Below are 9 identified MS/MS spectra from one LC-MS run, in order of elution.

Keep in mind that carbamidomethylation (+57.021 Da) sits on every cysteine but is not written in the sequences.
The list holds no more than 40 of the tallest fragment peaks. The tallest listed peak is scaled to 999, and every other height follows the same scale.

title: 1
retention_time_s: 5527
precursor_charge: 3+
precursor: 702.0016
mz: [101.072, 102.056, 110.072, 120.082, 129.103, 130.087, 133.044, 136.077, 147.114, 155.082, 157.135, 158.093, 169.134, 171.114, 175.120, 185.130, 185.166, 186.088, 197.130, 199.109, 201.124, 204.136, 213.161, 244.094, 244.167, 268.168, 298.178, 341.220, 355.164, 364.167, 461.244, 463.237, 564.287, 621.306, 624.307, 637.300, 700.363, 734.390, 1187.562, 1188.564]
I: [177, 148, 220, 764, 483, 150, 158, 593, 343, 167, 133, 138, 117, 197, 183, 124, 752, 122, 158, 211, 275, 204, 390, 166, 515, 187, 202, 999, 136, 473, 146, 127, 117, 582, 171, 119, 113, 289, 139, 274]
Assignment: TPVYYFQGGNNELGTVCGK
Confidence: very high
Assigned peaks: immonium F at 120.082, immonium Y at 136.077, y6 at 621.306, y1-H2O at 129.103, y3 at 364.167, y1 at 147.114, y7 at 734.390, internal TV at 201.124, b2 at 199.109, y2 at 204.136, b3 at 298.178, a2 at 171.114, immonium Q at 101.072, b5 at 624.307, internal NE at 244.094, internal PV at 197.130, immonium C(cam) at 133.044, y1-NH3 at 130.087, immonium E at 102.056, b4 at 461.244, y12-H2O at 1187.562, internal QG-CO at 158.093, y4 at 463.237, internal QG at 186.088, internal PV-CO at 169.134, y5 at 564.287

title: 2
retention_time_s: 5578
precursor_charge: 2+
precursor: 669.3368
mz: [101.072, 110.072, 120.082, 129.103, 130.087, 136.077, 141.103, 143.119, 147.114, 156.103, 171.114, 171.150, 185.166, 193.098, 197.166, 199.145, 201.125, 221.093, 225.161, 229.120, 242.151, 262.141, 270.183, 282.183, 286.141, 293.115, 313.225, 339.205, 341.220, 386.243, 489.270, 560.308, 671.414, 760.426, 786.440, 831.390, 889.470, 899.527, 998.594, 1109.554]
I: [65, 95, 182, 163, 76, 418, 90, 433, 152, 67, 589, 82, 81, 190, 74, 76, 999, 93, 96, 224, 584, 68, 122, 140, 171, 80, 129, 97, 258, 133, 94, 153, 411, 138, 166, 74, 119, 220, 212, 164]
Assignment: DIGYESIANLDK
Confidence: very high
Assigned peaks: a2 at 201.125, immonium Y at 136.077, b2 at 229.120, b3 at 286.141, y10 at 1109.554, y1-H2O at 129.103, y5 at 560.308, y1 at 147.114, y7 at 760.426, y8 at 889.470, y4 at 489.270, y1-NH3 at 130.087, b8-H2O at 831.390, y2 at 262.141
Likely interfering peptide: AVAVVIDPIQSVK (2+, m/z 669.91): b2 at 171.114, b3 at 242.151, b4 at 341.220, y6 at 671.414, y7 at 786.440, y8 at 899.527, y9 at 998.594

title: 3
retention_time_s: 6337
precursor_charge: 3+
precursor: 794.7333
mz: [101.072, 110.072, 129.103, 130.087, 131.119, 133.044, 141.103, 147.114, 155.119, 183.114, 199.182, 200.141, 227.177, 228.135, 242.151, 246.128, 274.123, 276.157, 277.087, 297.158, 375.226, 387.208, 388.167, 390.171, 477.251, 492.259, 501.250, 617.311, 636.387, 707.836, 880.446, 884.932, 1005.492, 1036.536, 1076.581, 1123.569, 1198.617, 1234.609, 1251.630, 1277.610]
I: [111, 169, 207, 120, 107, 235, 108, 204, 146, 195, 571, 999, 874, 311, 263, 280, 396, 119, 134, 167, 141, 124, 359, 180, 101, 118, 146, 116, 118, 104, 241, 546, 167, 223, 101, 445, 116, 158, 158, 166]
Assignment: NICLIPVSAHGTNPASAAMCGLK
Confidence: high
Assigned peaks: a2 at 200.141, y18^2 at 884.932, internal AAM at 274.123, b3 at 388.167, b2 at 228.135, immonium C(cam) at 133.044, y1-H2O at 129.103, y1 at 147.114, immonium H at 110.072, y10 at 1005.492, y13 at 1277.610, b4 at 501.250, internal ICL at 387.208, y1-NH3 at 130.087, internal PVSAH at 492.259, y14^2 at 707.836, y4 at 477.251

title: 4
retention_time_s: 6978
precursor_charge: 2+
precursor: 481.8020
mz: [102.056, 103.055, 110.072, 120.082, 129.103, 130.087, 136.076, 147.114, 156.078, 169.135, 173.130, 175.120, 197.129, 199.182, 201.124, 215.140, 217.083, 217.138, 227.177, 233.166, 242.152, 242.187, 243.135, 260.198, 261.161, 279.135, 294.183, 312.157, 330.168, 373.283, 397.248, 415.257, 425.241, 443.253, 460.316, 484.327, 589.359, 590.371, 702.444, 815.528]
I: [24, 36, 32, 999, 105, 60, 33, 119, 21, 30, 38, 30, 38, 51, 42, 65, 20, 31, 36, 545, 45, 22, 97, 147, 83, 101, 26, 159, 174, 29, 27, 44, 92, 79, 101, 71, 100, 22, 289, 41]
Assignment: FIIESILK
Confidence: very high
Assigned peaks: immonium F at 120.082, a2 at 233.166, y6 at 702.444, internal IES at 330.168, internal IES-H2O at 312.157, y2 at 260.198, y1 at 147.114, y1-H2O at 129.103, y4 at 460.316, y5 at 589.359, internal IE at 243.135, b2 at 261.161, internal IIES at 443.253, internal IE-CO at 215.140, y1-NH3 at 130.087, internal II-CO at 199.182, internal SI at 201.124, y7 at 815.528, internal SI-CO at 173.130, internal II at 227.177, y3 at 373.283, immonium E at 102.056, y2-H2O at 242.187, internal ES at 217.083

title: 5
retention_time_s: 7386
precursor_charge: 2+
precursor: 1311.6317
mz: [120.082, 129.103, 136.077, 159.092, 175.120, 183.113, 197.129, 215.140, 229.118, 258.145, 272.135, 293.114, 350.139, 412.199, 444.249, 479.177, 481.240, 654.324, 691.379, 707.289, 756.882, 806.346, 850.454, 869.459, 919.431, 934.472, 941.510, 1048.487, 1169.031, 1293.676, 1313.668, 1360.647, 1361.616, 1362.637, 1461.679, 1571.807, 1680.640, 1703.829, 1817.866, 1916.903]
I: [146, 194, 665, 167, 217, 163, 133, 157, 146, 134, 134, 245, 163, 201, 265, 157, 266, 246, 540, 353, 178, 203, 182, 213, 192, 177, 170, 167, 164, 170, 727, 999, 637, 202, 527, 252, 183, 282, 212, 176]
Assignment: EVYEGEVIELTPEEAENPLGGYGK
Confidence: high
Assigned peaks: y13 at 1360.647, immonium Y at 136.077, y7 at 691.379, y14 at 1461.679, b6 at 707.289, y16 at 1703.829, y5 at 481.240, internal YE at 293.114, b16 at 1817.866, b7 at 806.346, y1-H2O at 129.103, b8 at 919.431, y9 at 934.472, b9 at 1048.487, internal LT at 215.140, internal YEGE at 479.177, b2 at 229.118, internal LT-H2O at 197.129

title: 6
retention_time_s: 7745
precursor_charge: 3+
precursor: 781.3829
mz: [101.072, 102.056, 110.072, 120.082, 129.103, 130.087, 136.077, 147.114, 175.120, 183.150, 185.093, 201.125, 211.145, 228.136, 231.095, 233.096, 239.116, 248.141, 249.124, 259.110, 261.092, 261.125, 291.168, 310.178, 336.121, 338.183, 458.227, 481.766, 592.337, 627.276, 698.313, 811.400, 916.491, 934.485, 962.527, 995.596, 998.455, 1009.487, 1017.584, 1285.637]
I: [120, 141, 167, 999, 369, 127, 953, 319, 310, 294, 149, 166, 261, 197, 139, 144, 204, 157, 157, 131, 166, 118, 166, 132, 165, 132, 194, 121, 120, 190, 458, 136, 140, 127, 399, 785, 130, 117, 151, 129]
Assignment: EMLPIIYTPTEGDAIASYSDR
Confidence: high
Assigned peaks: immonium Y at 136.077, y6 at 698.313, y1 at 175.120, y5 at 627.276, b2 at 261.092, a2 at 233.096, a1 at 102.056, y7 at 811.400

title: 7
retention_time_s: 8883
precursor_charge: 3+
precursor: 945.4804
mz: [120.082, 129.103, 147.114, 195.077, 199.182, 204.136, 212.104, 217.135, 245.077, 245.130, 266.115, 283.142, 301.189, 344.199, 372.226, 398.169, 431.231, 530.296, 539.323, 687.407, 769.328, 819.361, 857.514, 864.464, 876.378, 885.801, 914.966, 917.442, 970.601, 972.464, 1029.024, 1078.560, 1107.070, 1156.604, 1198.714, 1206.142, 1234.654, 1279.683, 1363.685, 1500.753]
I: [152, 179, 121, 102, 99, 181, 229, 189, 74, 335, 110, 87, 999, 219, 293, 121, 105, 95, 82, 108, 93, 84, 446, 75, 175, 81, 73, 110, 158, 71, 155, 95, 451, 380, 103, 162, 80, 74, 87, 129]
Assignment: NPADYDKINFDDEVDLIGLTTLAPGK
Confidence: very high
Assigned peaks: y3 at 301.189, y9 at 857.514, y4 at 372.226, b2 at 212.104, y2 at 204.136, y1-H2O at 129.103, b15^2 at 876.378, y10 at 970.601, immonium F at 120.082, y1 at 147.114, b4 at 398.169, b3-NH3 at 266.115, b8 at 917.442, y7 at 687.407, y12 at 1198.714, b2-NH3 at 195.077, b13^2 at 769.328, b3 at 283.142, internal DE at 245.077

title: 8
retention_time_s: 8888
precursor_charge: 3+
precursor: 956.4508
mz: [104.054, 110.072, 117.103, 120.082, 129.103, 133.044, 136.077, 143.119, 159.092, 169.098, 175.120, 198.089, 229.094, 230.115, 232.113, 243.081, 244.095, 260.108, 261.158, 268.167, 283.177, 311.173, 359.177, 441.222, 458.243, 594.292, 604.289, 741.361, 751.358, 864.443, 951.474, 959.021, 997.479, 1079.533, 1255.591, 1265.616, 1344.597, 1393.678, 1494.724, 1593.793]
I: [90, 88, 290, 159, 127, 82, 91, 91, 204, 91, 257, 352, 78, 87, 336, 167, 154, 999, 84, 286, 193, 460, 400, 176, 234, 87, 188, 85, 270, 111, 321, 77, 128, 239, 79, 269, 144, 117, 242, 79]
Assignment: VCVLNNEEQGMVTQWQSLFYEHR
Confidence: very high
Assigned peaks: b2 at 260.108, b3 at 359.177, a2 at 232.113, y7 at 951.474, y5 at 751.358, y9 at 1265.616, y1 at 175.120, y11 at 1494.724, y8 at 1079.533, immonium W at 159.092, y4 at 604.289, y3 at 441.222, immonium F at 120.082, internal NE at 244.095, y10 at 1393.678, y6 at 864.443, immonium Y at 136.077, immonium M at 104.054, immonium H at 110.072, internal TQ at 230.115, immonium C(cam) at 133.044, y12 at 1593.793, internal NN at 229.094

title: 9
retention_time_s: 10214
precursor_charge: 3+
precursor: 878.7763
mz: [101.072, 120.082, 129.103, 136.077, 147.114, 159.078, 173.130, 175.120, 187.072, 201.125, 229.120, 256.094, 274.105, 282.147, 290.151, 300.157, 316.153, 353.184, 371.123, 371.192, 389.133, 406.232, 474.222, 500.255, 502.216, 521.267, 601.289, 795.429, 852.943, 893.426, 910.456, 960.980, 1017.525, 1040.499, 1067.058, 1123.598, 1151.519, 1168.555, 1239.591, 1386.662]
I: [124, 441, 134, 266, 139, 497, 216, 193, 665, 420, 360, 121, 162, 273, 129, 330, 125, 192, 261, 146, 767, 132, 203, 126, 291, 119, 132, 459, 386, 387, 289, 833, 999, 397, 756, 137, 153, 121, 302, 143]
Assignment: DASDIVLTDDNFASILNAIEEGRR
Confidence: high
Assigned peaks: y18^2 at 1017.525, y17^2 at 960.980, b4 at 389.133, y19^2 at 1067.058, b2 at 187.072, a2 at 159.078, y14^2 at 795.429, immonium F at 120.082, internal SI at 201.125, y15^2 at 852.943, internal DI at 229.120, b5 at 502.216, y16^2 at 910.456, b4-H2O at 371.123, internal SI-CO at 173.130, a5 at 474.222, y1 at 175.120, b3 at 274.105, y20^2 at 1123.598, b6 at 601.289, internal SDI at 316.153, b3-H2O at 256.094

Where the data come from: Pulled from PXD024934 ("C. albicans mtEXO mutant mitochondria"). In terms of species, the sample is from Candida albicans. Recorded for this sample: material: isolated mitochondria; extract: FASP trypsin digest. Cleaved with trypsin. The measurements used LTQ Orbitrap Elite as the mass spectrometer and HCD for fragmentation.